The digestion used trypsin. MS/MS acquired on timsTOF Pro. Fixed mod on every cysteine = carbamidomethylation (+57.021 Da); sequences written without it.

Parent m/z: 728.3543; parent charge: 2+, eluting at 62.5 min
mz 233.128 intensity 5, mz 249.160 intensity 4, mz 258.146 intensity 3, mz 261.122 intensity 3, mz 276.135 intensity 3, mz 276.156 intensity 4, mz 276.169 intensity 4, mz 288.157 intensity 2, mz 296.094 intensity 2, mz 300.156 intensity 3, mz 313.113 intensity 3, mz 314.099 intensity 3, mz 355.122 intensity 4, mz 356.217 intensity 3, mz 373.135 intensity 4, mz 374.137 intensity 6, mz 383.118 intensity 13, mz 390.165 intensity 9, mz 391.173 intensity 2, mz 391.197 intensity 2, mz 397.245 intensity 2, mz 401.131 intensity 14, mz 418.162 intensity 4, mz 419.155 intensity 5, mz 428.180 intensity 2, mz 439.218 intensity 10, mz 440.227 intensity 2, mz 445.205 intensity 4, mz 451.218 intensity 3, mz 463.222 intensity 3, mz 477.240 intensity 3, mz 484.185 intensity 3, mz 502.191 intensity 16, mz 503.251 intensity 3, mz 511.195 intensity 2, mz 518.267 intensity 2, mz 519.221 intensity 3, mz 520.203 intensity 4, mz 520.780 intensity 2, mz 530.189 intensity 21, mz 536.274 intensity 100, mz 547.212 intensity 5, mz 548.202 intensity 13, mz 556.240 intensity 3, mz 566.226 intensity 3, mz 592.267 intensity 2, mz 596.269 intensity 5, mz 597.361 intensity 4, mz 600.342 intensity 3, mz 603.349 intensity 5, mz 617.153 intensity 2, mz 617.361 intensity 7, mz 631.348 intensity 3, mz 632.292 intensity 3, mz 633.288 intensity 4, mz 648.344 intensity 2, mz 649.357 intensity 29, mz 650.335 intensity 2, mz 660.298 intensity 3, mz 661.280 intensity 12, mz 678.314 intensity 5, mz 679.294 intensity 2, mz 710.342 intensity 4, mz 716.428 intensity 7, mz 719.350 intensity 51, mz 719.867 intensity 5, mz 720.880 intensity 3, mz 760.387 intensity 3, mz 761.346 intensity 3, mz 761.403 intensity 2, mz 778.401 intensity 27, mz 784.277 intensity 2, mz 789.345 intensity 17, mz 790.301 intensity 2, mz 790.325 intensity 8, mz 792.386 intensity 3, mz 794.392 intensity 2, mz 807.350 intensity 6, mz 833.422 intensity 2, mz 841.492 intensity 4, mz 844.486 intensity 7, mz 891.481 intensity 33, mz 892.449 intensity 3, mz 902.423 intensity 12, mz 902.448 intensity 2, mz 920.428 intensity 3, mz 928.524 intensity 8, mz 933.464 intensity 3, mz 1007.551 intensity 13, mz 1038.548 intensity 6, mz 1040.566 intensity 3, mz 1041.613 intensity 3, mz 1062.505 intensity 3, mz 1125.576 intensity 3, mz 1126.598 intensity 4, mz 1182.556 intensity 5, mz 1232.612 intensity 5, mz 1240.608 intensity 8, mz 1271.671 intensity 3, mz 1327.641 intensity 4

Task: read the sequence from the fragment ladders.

The neutral mass is 1454.694 Da for the 2+ precursor at m/z 728.3543.

y series, C-terminal residue first, counted from water plus a proton (19.018):
y2 276.156: +257.138 = a gap that could be E + K, or R + T
y3 439.218: +163.062 = Y
y4 536.274: +97.056 = P
y5 649.357: +113.083 = L/I
y6 778.401: +129.044 = E
y7 891.481: +113.080 = L/I
y8 1038.548: +147.067 = F
y9 1125.576: +87.028 = S
y10 1240.608: +115.032 = D
y11 1327.641: +87.033 = S
Taking the last y ion from MH+ leaves 128.06 = Q

The b-ion series, read from the N-terminus, with a start of 1.007 (one proton):
b(n) 418.162: +417.155 = a stretch that the mass alone does not identify
b(n) 678.314: +260.152 = a gap that could be F + L/I
b(n) 807.350: +129.036 = E
b(n) 920.428: +113.078 = L/I

These singly charged ions give only part of the sequence: QSDSFLELPY<257.138>. Read L as L or I.

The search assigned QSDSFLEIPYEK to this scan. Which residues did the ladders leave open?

Gap 257.138 -> EK (257.138)
Calculated mass 1454.693 Da; observed 1454.694 Da.

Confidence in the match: 99%
Fragment assignments: 276.156 y2 | 439.218 y3 | 536.274 y4 | 649.357 y5 | 778.401 y6 | 891.481 y7 | 1038.548 y8 | 1125.576 y9 | 1240.608 y10 | 1327.641 y11 | 418.162 b4 | 678.314 b6 | 807.350 b7 | 920.428 b8 | 258.146 y2-H2O | 518.267 y4-H2O | 631.348 y5-H2O | 760.387 y6-H2O | 313.113 b3-H2O | 314.099 b3-NH3 | 401.131 b4-NH3 | 547.212 b5-H2O | 548.202 b5-NH3 | 660.298 b6-H2O | 661.280 b6-NH3 | 789.345 b7-H2O | 790.325 b7-NH3 | 902.423 b8-H2O | 390.165 a4 | 719.350 parent-H2O++ | 233.128 internal PY-CO | 261.122 internal PY | 356.217 internal LEI | 463.222 internal DSFL | 503.251 internal EIPY